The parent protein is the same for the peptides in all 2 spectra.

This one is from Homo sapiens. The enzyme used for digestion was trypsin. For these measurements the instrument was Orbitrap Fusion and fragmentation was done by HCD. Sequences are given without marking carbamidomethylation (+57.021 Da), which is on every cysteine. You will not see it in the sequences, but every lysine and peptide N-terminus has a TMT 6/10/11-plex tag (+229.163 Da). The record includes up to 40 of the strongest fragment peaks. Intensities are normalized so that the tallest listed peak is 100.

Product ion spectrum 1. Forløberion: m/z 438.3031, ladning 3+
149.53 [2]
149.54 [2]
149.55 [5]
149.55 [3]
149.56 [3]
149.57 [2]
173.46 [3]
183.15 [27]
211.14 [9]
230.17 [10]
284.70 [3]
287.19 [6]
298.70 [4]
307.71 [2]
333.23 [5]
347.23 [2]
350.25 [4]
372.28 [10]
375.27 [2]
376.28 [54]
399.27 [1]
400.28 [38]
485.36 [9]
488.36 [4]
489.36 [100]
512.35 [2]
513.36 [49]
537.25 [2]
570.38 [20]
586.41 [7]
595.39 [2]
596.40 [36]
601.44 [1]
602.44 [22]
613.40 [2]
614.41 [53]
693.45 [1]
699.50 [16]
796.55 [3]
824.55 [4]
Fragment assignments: 376.28 is y1; 489.36 is y2; 602.44 is y3; 699.50 is y4; 350.25 is y4++; 287.19 is b1; 400.28 is b2; 513.36 is b3; 614.41 is b4; 824.55 is b6; 596.40 is b4-H2O; 693.45 is b5-H2O; 372.28 is a2; 485.36 is a3; 586.41 is a4; 796.55 is a6; 183.15 is PI-CO internal; 211.14 is PI internal; 230.17 is cleaved tag
Matches:
1. GLLTPIIK (confidence 0.99)

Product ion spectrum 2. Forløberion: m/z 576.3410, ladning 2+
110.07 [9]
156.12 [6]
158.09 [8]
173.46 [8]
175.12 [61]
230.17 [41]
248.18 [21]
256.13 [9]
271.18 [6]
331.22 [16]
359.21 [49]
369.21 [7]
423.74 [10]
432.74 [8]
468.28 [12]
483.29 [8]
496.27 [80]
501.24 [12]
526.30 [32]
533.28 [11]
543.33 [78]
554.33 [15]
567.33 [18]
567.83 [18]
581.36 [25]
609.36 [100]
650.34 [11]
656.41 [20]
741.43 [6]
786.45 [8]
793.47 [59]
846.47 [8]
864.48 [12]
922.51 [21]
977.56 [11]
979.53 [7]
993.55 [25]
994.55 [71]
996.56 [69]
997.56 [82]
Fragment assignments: 175.12 is y1; 543.33 is y5; 656.41 is y6; 793.47 is y7; 359.21 is b1; 496.27 is b2; 609.36 is b3; 864.48 is b6; 432.74 is b6++; 977.56 is b7; 158.09 is y1-NH3; 271.18 is y2-NH3; 526.30 is y5-NH3; 846.47 is b6-H2O; 423.74 is b6-H2O++; 331.22 is a1; 468.28 is a2; 581.36 is a3; 567.33 is precursor-H2O++; 256.13 is PGT internal; 369.21 is IPGT internal; 110.07 is imm. H; 230.17 is cleaved tag; 567.83 is precursor-H2O++ iso1
Matches:
1. EHIPGTLR (confidence 0.99)

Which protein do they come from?
Pyruvate dehydrogenase protein X component, mitochondrial (PDHX, O00330).

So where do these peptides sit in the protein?
EHIPGTLR (174-181), GLLTPIIK (372-379).

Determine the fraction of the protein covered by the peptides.
Coverage: 16 of 501 residues, 3%.